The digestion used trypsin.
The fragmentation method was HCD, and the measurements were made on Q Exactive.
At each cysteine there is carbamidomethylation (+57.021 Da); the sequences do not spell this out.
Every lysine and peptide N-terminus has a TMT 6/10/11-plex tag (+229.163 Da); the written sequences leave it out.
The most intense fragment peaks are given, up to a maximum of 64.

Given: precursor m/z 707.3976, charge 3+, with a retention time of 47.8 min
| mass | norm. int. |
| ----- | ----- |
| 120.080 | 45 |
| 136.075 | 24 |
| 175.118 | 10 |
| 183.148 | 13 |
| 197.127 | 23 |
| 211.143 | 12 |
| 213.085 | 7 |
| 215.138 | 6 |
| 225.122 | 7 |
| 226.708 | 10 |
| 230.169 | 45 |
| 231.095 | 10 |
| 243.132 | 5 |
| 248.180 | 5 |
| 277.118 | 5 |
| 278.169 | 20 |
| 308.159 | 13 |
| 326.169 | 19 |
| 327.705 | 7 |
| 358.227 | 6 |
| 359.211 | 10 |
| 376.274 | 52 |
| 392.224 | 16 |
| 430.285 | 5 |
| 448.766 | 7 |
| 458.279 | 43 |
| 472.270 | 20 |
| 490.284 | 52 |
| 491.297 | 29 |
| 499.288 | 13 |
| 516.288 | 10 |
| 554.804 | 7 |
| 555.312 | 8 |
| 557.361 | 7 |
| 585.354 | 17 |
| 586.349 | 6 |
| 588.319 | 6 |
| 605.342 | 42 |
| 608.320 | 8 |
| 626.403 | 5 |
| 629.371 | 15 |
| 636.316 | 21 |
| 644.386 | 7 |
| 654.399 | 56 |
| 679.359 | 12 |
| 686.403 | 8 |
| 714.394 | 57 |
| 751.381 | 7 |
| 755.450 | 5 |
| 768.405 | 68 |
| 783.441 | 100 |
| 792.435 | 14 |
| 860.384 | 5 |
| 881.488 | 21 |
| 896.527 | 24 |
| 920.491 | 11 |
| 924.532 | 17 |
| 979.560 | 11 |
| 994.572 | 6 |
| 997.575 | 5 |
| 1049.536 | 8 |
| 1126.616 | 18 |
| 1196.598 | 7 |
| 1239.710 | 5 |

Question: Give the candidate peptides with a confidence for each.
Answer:
1. EVPVELTELIYNDK (confident)

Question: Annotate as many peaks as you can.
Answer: 136.075 imm(Y), 197.127 int(VP), 213.085 int(TE-H2O), 215.138 int(LT), 225.122 int(EL-H2O), 230.169 cleaved tag, 231.095 int(TE), 243.132 int(EL), 308.159 int(PVE-H2O), 326.169 int(PVE), 359.211 b1, 376.274 y1, 430.285 a2, 458.279 b2, 491.297 y2, 588.319 y3-NH3, 605.342 y3, 626.403 a4, 654.399 b4, 751.381 y4-NH3, 755.450 a5, 768.405 y4, 783.441 b5, 881.488 y5, 896.527 b6, 979.560 b7-H2O, 994.572 y6, 997.575 b7, 1126.616 b8
Probable co-eluting peptide: QNLEPLFEQYINNLR [z=3] - 175.118 y1, 472.270 b2, 516.288 y4, 585.354 b3, 629.371 y5, 714.394 b4, 792.435 y6, 920.491 y7, 924.532 b6, 1049.536 y8, 1196.598 y9